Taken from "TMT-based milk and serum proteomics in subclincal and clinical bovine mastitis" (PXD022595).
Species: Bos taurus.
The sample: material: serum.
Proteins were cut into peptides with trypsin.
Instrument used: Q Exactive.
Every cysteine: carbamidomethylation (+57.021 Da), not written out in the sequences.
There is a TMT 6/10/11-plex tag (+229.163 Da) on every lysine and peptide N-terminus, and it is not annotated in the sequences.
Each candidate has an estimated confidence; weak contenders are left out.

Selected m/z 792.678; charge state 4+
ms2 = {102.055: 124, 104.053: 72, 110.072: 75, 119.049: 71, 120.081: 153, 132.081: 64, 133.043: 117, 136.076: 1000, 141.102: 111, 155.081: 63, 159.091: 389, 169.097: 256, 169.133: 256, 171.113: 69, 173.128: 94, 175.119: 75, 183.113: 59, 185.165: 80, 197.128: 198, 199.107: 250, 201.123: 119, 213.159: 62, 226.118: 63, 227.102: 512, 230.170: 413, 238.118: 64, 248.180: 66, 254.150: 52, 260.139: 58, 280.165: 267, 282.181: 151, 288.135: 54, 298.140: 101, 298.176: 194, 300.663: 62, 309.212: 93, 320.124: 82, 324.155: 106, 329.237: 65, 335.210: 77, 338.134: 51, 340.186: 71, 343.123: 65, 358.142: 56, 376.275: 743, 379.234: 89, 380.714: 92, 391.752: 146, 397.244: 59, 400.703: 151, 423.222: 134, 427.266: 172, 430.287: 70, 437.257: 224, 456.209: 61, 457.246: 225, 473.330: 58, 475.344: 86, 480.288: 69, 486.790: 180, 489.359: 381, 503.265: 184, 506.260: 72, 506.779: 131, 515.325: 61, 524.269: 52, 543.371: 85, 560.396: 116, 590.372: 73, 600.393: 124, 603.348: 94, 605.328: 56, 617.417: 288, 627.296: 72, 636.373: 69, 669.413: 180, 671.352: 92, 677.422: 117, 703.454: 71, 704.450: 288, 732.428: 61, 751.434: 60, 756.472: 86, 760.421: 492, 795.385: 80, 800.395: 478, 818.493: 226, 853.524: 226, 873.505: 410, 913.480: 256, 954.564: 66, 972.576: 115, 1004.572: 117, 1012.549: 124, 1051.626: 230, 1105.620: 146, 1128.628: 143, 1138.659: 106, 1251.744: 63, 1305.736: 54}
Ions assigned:
| m/z | ion |
|---|---|
| 376.275 | y1 +K |
| 489.359 | y2 +L |
| 560.396 | y3 +A |
| 617.417 | y4 +G |
| 309.212 | y4^2 |
| 704.450 | y5 +S |
| 818.493 | y6 +N |
| 1004.572 | y7 +W |
| 1105.620 | y8 +T |
| 1305.736 | y10 +TV |
| 751.434 | y12^2 +PV |
| 329.237 | b1 +V |
| 430.287 | b2 +T |
| 543.371 | b3 +L |
| 600.393 | b4 +G |
| 760.421 | b5 +C |
| 873.505 | b6 +L |
| 972.576 | b7 +V |
| 954.564 | b7-H2O |
| 1128.628 | b9-H2O |
| 732.428 | a5 |
| 280.165 | int. PVT-H2O |
| 298.176 | int. PVT |
| 320.124 | int. SSY-H2O |
| 324.155 | int. PEP |
| 338.134 | int. SSY |
| 358.142 | int. MPE |
| 397.244 | int. PVTV |
| 423.222 | int. PEPV |
| 524.269 | int. PEPVT |
| 102.055 | Imm-E |
| 104.053 | Imm-M |
| 133.043 | Imm-C(cam) |
| 136.076 | Imm-Y |
| 159.091 | Imm-W |
| 230.170 | intact tag |
Assignment: VTLGCLVSSYMPEPVTVTWNSGALK
Match probability: 0.99
Runners-up: none
Mods: only the fixed ones | Chemical formula: C137[13C]8H233N31[15N]2O41S2 | Theoretical neutral mass: 3166.6812 Da | Backbone bonds with an ion: 17 of 24 | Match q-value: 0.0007 | Residues whose order the peaks leave open: S8-E13, P14-V15, T16-V17